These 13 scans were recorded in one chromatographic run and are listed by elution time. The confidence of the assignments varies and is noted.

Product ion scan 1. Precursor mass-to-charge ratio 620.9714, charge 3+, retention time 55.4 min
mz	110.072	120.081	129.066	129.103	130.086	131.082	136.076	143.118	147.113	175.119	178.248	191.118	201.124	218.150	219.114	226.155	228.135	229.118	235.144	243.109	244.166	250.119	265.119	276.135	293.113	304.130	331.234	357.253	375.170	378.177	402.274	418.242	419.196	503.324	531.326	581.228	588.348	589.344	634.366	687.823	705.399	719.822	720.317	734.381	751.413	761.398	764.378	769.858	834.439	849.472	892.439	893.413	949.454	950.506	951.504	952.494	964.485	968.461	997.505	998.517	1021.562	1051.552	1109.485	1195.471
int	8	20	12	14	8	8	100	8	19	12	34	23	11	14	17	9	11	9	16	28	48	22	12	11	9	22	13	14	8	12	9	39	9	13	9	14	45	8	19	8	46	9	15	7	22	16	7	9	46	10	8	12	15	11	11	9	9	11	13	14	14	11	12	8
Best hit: GQEHPIVMGC[Carbamidomethyl]YGIGVSR picked at isotope +1 (secure, 99%)
Fragment matches: 175.119 [y1], 418.242 [y4], 531.326 [y5], 588.348 [y6], 751.413 [y7], 968.461 [y9], 761.398 [b7], 892.439 [b8], 949.454 [b9], 1109.485 [b10], 734.381 [y7-NH3], 764.378 [y14-H2O++], 228.135 [int(GIG)], 110.072 [immonium H], 136.076 [immonium Y]

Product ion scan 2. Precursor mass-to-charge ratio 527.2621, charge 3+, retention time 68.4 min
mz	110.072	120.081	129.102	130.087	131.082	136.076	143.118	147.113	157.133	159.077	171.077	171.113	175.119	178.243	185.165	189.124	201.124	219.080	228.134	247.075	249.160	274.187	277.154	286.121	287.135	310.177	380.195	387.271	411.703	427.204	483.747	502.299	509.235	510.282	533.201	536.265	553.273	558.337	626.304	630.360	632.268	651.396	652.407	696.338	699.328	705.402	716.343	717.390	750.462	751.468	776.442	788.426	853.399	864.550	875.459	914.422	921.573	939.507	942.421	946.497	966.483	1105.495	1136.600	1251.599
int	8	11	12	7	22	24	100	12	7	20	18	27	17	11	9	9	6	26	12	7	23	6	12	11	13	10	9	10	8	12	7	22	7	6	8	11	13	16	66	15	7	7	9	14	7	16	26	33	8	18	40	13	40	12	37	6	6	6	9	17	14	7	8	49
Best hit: DMTGQVASASQDLVR picked at isotope +2 (secure, 99%)
Fragment matches: 175.119 [y1], 274.187 [y2], 387.271 [y3], 502.299 [y4], 630.360 [y5], 717.390 [y6], 788.426 [y7], 875.459 [y8], 946.497 [y9], 247.075 [b2], 533.201 [b5], 632.268 [b6], 219.080 [a2], 287.135 [int(TGQ)]

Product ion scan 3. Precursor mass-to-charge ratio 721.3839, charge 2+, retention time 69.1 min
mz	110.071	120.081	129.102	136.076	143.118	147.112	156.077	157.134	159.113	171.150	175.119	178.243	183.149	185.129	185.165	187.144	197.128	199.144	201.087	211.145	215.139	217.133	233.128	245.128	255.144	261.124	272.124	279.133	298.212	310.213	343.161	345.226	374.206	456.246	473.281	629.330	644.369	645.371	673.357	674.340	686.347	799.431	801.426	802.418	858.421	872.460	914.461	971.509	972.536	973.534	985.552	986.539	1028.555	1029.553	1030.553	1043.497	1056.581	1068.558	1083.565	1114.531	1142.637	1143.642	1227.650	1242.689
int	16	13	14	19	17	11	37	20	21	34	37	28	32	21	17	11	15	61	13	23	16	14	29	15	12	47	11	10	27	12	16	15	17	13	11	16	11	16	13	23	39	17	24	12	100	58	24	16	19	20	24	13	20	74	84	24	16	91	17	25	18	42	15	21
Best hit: LAAEAIAQAEGAVAR picked at isotope +1 (uncertain, 50%) / YPIPIPSPEEATK (outside chance, 20%)
Fragment matches under the best match: 175.119 [y1], 345.226 [y3], 473.281 [y5], 673.357 [y7], 801.426 [y8], 872.460 [y9], 985.552 [y10], 1056.581 [y11], 185.129 [b2], 456.246 [b5], 157.134 [a2]

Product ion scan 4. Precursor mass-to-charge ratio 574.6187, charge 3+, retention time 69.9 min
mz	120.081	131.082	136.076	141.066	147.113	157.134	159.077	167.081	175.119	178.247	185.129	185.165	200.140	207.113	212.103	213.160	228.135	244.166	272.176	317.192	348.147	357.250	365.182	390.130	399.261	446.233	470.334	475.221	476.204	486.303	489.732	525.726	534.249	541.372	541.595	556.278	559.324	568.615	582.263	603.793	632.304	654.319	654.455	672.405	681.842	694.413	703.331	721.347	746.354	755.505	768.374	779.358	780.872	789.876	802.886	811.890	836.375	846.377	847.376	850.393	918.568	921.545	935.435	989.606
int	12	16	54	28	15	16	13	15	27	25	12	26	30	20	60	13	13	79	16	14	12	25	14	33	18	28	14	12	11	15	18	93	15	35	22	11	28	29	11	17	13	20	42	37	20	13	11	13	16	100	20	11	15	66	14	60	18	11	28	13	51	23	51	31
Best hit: VSEVTGVPAGDIIEAAR with a calcium ion in place of two protons (+37.947 Da); the site is not settled (probable, 90%)
Fragment matches: 175.119 [y1], 317.192 [y3], 446.233 [y4], 559.324 [y5], 672.405 [y6], 603.793 [y12++], 654.319 [y13++], 768.374 [y15++], 811.890 [y16++], 541.595 [y16+++], 935.435 [y9-H2O], 802.886 [y16-H2O++], 568.615 [precursor-H2O+++]

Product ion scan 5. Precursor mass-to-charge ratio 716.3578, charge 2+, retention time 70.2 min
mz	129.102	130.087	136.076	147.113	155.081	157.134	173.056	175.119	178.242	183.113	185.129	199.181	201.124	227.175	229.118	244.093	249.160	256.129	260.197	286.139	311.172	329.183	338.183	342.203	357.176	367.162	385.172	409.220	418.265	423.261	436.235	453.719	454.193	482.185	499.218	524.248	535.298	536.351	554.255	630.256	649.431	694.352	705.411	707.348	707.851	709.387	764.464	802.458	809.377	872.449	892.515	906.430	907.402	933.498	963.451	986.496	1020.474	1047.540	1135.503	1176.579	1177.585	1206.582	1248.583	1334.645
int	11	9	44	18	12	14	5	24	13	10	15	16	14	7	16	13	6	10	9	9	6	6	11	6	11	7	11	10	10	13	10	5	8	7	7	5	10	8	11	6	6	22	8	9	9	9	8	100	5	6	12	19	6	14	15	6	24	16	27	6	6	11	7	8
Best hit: PGTENMPGIVGFGR (secure, 99%)
Fragment matches: 175.119 [y1], 436.235 [y4], 535.298 [y5], 705.411 [y7], 802.458 [y8], 933.498 [y9], 1047.540 [y10], 1176.579 [y11], 1334.645 [y13], 155.081 [b2], 256.129 [b3], 385.172 [b4], 499.218 [b5], 630.256 [b6], 367.162 [b4-H2O], 482.185 [b5-NH3], 357.176 [a4], 707.348 [precursor-H2O++], 707.851 [precursor-H2O++ 13C], 1177.585 [y11 13C]

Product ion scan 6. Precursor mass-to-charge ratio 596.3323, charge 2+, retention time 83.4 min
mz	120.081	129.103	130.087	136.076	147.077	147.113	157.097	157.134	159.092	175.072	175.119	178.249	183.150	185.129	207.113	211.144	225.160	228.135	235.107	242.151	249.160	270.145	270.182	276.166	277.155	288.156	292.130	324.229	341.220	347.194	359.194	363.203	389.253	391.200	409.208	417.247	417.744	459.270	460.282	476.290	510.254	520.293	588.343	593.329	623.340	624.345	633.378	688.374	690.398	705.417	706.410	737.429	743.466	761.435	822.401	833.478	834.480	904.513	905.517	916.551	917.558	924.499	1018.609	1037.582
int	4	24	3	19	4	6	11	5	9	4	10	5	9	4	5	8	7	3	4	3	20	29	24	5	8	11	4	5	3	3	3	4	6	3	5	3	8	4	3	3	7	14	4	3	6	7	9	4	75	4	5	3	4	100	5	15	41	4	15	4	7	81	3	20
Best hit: SSLAPLLTFDK (probable, 90%)
Fragment matches: 147.113 [y1], 409.208 [y3], 510.254 [y4], 623.340 [y5], 833.478 [y7], 417.247 [y7++], 904.513 [y8], 175.072 [b2], 288.156 [b3], 359.194 [b4], 129.103 [y1-H2O], 130.087 [y1-NH3], 391.200 [y3-H2O], 270.145 [b3-H2O], 147.077 [a2], 120.081 [immonium F]

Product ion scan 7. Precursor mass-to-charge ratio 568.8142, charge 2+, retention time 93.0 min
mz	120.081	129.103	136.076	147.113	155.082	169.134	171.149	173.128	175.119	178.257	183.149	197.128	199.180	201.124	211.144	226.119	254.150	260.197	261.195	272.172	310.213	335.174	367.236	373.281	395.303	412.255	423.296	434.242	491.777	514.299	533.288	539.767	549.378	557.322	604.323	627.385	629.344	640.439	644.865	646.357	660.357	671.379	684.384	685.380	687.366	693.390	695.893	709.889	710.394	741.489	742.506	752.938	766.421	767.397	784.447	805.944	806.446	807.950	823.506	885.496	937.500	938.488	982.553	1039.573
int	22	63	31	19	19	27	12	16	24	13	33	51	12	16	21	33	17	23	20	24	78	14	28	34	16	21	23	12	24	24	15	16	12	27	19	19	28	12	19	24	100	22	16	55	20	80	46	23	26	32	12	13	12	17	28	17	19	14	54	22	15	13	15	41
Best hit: PGPTVQWVPR (secure, 99%)
Fragment matches: 175.119 [y1], 272.172 [y2], 557.322 [y4], 685.380 [y5], 784.447 [y6], 885.496 [y7], 982.553 [y8], 491.777 [y8++], 1039.573 [y9], 155.082 [b2], 335.174 [b4-H2O], 434.242 [b5-H2O]

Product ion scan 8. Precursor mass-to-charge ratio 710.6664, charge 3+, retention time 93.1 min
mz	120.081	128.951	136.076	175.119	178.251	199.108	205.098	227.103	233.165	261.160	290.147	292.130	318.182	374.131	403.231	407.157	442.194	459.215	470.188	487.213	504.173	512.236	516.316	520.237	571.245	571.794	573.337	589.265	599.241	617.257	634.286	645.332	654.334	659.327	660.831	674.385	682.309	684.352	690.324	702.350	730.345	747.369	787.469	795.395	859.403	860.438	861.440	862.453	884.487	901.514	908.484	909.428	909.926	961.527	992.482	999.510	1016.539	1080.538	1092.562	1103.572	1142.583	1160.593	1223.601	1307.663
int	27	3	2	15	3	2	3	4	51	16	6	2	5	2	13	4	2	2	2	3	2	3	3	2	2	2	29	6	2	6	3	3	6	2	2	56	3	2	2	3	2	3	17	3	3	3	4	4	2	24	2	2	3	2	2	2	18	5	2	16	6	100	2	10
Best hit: SPQTGILGDSNAGGFFGPELK with a calcium ion in place of two protons (+37.947 Da) (unlocalised) (outside chance, 30%)
Fragment matches: 1223.601 [y12], 909.428 [y18++], 120.081 [immonium F], 909.926 [y18++ 13C]

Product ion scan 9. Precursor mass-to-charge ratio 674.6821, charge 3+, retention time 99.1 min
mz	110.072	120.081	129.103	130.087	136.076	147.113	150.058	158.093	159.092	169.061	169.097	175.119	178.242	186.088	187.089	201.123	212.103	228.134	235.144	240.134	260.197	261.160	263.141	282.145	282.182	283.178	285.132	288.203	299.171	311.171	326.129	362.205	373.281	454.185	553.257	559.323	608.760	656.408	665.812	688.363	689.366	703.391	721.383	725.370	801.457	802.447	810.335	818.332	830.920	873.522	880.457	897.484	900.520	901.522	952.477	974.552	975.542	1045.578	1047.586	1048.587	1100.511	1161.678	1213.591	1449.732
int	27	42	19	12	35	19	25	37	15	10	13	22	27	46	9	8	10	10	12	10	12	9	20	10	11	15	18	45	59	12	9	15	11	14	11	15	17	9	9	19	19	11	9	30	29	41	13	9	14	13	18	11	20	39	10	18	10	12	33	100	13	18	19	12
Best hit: MGHQVTVFEALHVPGGVLM (secure, 99%)
Fragment matches: 150.058 [y1], 263.141 [y2], 362.205 [y3], 326.129 [b3], 454.185 [b4], 553.257 [b5], 1100.511 [b10], 1213.591 [b11], 1449.732 [b13], 725.370 [b13++], 830.920 [b16++], 880.457 [b17++], 212.103 [int(PGG)], 311.171 [int(VPGG)], 110.072 [immonium H], 120.081 [immonium F]

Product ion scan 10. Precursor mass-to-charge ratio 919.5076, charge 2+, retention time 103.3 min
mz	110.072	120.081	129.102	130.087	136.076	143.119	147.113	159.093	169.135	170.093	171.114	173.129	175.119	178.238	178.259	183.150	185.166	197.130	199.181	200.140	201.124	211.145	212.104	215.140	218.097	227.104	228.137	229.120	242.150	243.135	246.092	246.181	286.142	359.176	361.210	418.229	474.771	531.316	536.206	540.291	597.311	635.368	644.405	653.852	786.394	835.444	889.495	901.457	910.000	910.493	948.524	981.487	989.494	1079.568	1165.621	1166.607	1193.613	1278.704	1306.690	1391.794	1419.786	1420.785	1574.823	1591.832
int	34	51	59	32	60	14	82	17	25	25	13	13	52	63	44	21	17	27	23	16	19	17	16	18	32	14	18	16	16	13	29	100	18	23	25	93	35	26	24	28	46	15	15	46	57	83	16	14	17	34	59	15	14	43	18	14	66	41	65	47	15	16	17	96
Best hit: RPAPNVAEIMNLIGDVK picked at isotope +1 (secure, 99%)
Fragment matches: 147.113 [y1], 246.181 [y2], 361.210 [y3], 418.229 [y4], 531.316 [y5], 644.405 [y6], 889.495 [y8], 635.368 [b6], 835.444 [b8], 948.524 [b9], 474.771 [b9++], 1079.568 [b10], 540.291 [b10++], 1193.613 [b11], 597.311 [b11++], 1306.690 [b12], 653.852 [b12++], 1419.786 [b13], 1591.832 [b15], 129.102 [y1-H2O], 130.087 [y1-NH3], 1574.823 [b15-NH3], 1165.621 [a11], 1278.704 [a12], 1391.794 [a13], 910.000 [precursor-H2O++], 910.493 [precursor-NH3++], 143.119 [int(VA-CO)], 171.114 [int(VA)], 200.140 [int(NL-CO)], 212.104 [int(PN)], 215.140 [int(EI-CO)], 218.097 [int(MN-CO)], 228.137 [int(NL)], 243.135 [int(EI)], 246.092 [int(MN)], 286.142 [int(IGD)], 359.176 [int(IMN)], 1420.785 [b13 13C]

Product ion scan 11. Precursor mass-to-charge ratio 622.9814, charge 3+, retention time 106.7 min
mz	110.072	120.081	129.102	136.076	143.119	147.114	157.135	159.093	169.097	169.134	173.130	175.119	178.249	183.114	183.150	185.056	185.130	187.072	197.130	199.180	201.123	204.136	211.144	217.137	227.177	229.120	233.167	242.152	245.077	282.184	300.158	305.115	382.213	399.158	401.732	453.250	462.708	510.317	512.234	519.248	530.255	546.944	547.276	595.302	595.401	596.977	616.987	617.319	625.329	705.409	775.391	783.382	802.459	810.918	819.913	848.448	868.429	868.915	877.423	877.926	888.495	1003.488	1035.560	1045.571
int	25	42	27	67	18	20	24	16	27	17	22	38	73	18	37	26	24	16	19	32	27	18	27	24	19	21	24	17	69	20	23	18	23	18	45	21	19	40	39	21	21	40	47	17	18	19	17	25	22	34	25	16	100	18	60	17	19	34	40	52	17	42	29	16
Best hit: LDGSELEGILPGVNFLR plus a calcium ion in place of two protons (+37.947 Da), site not determined (uncertain, 40%)
Fragment matches: 175.119 [y1], 705.409 [y6], 802.459 [y7], 401.732 [y7++], 819.913 [y15++], 546.944 [y15+++], 877.423 [y16++], 229.120 [b2], 810.918 [y15-H2O++], 868.429 [y16-H2O++], 868.915 [y16-NH3++], 201.123 [a2], 616.987 [precursor-H2O+++], 300.158 [int(LEG)], 120.081 [immonium F], 547.276 [y15+++ 13C], 617.319 [precursor-H2O+++ 13C], 877.926 [y16++ 13C]

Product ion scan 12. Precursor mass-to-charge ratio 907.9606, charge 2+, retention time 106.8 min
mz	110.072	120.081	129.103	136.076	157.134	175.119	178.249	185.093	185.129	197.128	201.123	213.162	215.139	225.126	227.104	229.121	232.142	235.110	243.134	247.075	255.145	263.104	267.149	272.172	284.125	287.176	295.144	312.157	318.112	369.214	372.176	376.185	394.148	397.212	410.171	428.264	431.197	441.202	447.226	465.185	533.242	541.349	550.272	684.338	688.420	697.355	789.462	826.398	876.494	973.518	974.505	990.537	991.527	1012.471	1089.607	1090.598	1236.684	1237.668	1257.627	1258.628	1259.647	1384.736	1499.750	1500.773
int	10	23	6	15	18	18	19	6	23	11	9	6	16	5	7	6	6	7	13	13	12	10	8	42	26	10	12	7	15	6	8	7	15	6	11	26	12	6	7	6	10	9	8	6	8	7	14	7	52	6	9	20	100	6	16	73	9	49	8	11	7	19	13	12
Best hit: LAMDFFVN[Deamidated]STFIGVPR (secure, 99%)
Fragment matches: 175.119 [y1], 272.172 [y2], 428.264 [y4], 541.349 [y5], 688.420 [y6], 789.462 [y7], 876.494 [y8], 991.527 [y9], 1090.598 [y10], 1237.668 [y11], 1384.736 [y12], 1499.750 [y13], 185.129 [b2], 431.197 [b4], 255.145 [y2-NH3], 973.518 [y9-H2O], 974.505 [y9-NH3], 157.134 [a2], 197.128 [int(VP)], 235.110 [int(DF-CO)], 247.075 [int(MD)], 263.104 [int(DF)], 267.149 [int(FF-CO)], 295.144 [int(FF)], 318.112 [int(AMD)], 394.148 [int(MDF)], 410.171 [int(DFF)], 465.185 [int(AMDF)], 120.081 [immonium F]

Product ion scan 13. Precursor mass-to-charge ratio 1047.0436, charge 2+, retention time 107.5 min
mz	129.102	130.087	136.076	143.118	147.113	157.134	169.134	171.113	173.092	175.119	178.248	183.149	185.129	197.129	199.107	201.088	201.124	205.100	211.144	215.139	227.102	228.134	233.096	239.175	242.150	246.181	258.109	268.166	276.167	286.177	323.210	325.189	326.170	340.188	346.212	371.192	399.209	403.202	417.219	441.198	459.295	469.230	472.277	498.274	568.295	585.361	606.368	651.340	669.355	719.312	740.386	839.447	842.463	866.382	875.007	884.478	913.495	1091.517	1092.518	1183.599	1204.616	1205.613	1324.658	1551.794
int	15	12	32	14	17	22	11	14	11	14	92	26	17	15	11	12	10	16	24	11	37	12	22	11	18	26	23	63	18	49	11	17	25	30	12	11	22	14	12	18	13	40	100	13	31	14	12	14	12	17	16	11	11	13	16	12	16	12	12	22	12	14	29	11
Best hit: AVAEGINLPDEVMFFIAQK picked at isotope +1 (probable, 90%)
Fragment matches: 147.113 [y1], 346.212 [y3], 459.295 [y4], 606.368 [y5], 884.478 [y7], 1324.658 [y11], 1551.794 [y13], 171.113 [b2], 242.150 [b3], 371.192 [b4], 129.102 [y1-H2O], 130.087 [y1-NH3], 1091.517 [b11-H2O], 1092.518 [b11-NH3], 143.118 [a2]

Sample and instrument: The biological material was derived from Moorella thermoacetica ATCC 39073. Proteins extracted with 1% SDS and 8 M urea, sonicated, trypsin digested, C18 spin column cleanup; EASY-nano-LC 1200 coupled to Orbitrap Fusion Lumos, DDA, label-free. The sample was digested using trypsin. Fragmentation was carried out by HCD, with Orbitrap Fusion Lumos as the instrument.